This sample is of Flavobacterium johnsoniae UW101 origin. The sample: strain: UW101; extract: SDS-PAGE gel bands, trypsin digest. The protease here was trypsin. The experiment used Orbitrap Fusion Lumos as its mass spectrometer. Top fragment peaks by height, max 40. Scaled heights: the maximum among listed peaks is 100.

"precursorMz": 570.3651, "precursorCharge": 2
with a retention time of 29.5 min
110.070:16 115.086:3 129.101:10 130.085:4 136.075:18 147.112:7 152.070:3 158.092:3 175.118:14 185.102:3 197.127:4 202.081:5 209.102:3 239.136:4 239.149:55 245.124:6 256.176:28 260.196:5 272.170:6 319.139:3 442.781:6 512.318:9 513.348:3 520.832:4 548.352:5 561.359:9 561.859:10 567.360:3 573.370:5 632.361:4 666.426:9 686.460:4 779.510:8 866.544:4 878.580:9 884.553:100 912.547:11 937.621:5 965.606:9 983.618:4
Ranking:
  VRPTIVLVSR [near certain, 99%]
Modifications: none
Elemental formula: C51H94N16O13
Precursor error: -2.6 ppm
Intensity explained: 71%
Bond coverage: 8 of 9
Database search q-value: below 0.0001
Neutral mass: 1138.716 Da
Order not fixed by the main ion series: P3-T4
Peak assignments: {"884.553": "y8+", "239.149": "b2-NH3+", "256.176": "b2+", "175.118": "y1+", "561.859": "prec-H2O++ iso1", "666.426": "b6+", "561.359": "prec-H2O++", "965.606": "b9+", "512.318": "y9-NH3++", "878.580": "b8+", "779.510": "b7+", "442.781": "y8++", "245.124": "y2-NH3+", "937.621": "a9+", "573.370": "y5+", "866.544": "y8-H2O+", "686.460": "y6+", "520.832": "y9++", "567.360": "b5+", "158.092": "y1-NH3+"}